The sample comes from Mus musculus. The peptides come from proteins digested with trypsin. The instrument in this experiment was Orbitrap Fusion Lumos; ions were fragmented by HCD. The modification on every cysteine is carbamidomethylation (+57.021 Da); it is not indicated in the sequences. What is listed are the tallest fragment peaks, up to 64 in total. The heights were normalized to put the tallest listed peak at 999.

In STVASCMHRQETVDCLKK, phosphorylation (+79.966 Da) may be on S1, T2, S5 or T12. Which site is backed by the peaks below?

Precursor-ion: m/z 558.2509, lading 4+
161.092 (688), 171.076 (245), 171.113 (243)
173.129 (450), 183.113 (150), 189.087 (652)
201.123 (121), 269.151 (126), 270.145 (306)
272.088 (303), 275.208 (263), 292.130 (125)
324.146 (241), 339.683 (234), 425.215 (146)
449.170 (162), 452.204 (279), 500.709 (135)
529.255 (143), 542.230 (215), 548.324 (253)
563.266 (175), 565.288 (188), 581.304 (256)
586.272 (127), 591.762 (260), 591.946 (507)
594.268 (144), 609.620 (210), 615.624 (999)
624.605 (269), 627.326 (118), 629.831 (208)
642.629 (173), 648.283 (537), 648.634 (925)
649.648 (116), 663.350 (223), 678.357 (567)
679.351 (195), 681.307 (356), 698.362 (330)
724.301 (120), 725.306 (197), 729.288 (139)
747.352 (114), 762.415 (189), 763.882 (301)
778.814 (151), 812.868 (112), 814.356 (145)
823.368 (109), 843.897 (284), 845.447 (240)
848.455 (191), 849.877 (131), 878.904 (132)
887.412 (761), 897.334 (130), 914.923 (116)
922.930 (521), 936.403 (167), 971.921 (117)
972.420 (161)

T12 is the modified position, so the peptide reads STVASCMHRQET[Phospho]VDCLKK. Take y(11)++ at 747.352 and y(12)++ at 812.868: this evidence fits T12 and not S5. Placement on T12 fits b(2) at 189.087, y(15)+++ at 648.283 and y(16)+++ at 681.307; placement on T2 does not. The site that agrees with b(2) at 189.087, y(15)+++ at 648.283 and y(16)+++ at 681.307 is T12 and not S1.

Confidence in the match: high
What each peak is:
- y(2) +KK, 275.208
- y(4) +CL, 548.324
- y(5) +D, 663.350
- y(6) +V, 762.415
- y(11)++, 747.352
- y(12)++ +M, 812.868
- y(14)++ +SC, 936.403
- y(14)+++, 624.605
- y(15)++ +A, 971.921
- y(15)+++, 648.283
- y(16)+++ +V, 681.307
- b(2) +ST, 189.087
- y(9)-H2O++, 591.762
- y(10)-H3PO4++, 629.831
- y(11)-H3PO4++, 698.362
- y(12)-H3PO4++, 763.882
- y(13)-H3PO4++, 843.897
- y(14)-H3PO4++, 887.412
- y(15)-H3PO4++, 922.930
- b(2)-H2O, 171.076
- b(3)-H2O, 270.145
- a(2), 161.092
- internal VA, 171.113
- internal TV-CO, 173.129
- internal TV-H2O, 183.113
- internal TV, 201.123
- y(15)++ isotope, 972.420